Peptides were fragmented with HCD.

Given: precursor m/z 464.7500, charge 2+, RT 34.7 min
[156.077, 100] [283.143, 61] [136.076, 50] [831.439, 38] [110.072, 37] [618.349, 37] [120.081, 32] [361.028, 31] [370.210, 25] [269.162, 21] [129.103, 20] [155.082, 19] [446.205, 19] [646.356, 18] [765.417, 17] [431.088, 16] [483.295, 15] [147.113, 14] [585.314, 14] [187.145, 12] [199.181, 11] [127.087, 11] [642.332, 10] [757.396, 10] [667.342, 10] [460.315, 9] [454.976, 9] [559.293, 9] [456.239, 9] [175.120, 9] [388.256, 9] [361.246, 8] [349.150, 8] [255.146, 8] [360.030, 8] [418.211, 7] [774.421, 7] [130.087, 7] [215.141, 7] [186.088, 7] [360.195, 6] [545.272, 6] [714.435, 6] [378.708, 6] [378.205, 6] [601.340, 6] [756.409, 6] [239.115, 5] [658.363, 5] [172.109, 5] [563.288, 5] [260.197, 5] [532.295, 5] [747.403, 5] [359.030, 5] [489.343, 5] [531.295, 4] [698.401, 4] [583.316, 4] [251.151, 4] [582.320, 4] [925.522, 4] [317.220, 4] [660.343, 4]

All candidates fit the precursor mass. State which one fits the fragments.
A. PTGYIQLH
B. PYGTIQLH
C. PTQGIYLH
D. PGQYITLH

D - PGQYITLH. Matched fragment ions of the b and y series: 4 for A, 4 for B, 4 for C and 12 for D.

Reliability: 0.99
Explained peaks:
  156.077 y1
  269.162 y2
  370.210 y3
  483.295 y4
  646.356 y5
  774.421 y6
  831.439 y7
  155.082 b2
  283.143 b3
  446.205 b4
  559.293 b5
  660.343 b6
  251.151 y2-H2O
  756.409 y6-H2O
  757.396 y6-NH3
  378.708 y6-H2O(2+)
  642.332 b6-H2O
  127.087 a2
  255.146 a3
  418.211 a4
  531.295 a5
  456.239 parent-NH3(2+)
  186.088 internal GQ
  187.145 internal IT-CO
  215.141 internal IT
  349.150 internal GQY
  360.195 internal YIT-H2O
  378.205 internal YIT
  110.072 Imm-H
  136.076 Imm-Y